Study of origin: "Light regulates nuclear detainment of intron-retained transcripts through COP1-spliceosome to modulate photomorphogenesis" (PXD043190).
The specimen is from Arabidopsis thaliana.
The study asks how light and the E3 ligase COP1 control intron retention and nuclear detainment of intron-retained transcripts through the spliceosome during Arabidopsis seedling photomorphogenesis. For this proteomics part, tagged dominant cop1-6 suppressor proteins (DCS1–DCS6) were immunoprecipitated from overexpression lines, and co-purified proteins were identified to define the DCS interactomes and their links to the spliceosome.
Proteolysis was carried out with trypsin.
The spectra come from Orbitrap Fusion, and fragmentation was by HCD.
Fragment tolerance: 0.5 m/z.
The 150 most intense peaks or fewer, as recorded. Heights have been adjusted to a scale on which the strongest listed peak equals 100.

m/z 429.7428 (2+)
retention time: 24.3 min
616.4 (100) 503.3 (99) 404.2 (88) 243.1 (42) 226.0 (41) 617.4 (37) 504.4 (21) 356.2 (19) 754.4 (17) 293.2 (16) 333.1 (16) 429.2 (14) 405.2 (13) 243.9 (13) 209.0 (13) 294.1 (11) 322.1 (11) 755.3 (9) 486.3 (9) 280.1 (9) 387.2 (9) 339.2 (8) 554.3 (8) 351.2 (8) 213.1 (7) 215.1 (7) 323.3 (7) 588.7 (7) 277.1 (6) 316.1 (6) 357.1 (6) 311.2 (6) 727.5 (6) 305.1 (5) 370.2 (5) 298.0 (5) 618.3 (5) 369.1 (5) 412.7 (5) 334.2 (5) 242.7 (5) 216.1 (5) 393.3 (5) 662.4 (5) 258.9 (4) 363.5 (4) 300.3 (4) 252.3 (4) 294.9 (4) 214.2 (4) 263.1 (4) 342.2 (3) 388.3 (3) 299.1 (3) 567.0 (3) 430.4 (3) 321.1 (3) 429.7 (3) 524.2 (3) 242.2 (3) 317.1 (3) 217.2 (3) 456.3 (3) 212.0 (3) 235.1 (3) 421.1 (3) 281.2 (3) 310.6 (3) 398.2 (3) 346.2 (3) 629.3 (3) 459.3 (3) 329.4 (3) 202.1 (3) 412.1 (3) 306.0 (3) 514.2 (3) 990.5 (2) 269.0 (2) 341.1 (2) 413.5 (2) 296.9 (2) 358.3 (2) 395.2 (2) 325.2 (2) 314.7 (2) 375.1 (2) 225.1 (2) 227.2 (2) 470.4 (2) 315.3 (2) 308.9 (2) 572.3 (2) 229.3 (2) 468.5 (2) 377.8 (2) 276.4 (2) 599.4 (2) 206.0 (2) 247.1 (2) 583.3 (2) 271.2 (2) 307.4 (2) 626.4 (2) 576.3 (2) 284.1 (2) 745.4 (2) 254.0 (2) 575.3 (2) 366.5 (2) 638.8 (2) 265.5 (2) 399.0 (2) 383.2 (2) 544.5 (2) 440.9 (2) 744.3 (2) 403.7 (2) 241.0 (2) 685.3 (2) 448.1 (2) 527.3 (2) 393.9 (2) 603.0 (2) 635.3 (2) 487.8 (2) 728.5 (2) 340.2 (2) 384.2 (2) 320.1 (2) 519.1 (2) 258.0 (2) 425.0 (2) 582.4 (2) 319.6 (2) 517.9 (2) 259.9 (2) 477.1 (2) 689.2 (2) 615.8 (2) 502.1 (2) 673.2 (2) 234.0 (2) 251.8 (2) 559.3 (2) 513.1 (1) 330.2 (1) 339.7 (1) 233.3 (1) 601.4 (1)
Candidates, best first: {"NQLVAGTR": "99%"}
Modified residues: none | Calculated monoisotopic mass: 857.4719 Da | Bonds covered: 5 of 7 | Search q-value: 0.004 | Taxon: Arabidopsis thaliana | Neutral mass: 857.471 Da
Fragment ions: y6 616.4, y5 503.3, y4 404.2, b2 243.1, b2-NH3 226.0, y6 isotope 617.4, y5 isotope 504.4, b3 356.2, y3 333.1, y4 isotope 405.2, y5-NH3 486.3, y4-NH3 387.2, b3-NH3 339.2, a2 215.1, y3-NH3 316.1, b3 isotope 357.1, b2-H2O 225.1, y6-NH3 599.4, b6 583.3